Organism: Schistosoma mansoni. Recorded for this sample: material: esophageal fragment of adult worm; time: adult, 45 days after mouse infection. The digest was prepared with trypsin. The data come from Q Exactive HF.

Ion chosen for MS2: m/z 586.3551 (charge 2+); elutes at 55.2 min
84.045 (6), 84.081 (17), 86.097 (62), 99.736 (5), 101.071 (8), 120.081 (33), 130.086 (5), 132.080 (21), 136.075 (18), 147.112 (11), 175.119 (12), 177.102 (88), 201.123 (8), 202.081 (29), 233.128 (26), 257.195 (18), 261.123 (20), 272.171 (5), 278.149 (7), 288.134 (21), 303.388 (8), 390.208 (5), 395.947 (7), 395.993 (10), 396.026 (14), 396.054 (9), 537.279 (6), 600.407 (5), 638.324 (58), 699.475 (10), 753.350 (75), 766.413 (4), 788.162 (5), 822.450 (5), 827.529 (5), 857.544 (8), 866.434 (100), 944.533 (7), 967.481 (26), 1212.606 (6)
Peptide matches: {"SNLGTVVLQLK": 0.99}
Theoretical neutral mass: 1170.6972 Da; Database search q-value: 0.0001; Precursor neutral mass: 1170.696 Da
Peak annotations:
imm Q-NH3: 84.045
imm K-NH3: 84.081
imm L/I: 86.097
imm Q: 101.071
y1-NH3: 130.086
y1: 147.112
b2: 202.081
y5: 600.407
y6: 699.475
y8: 857.544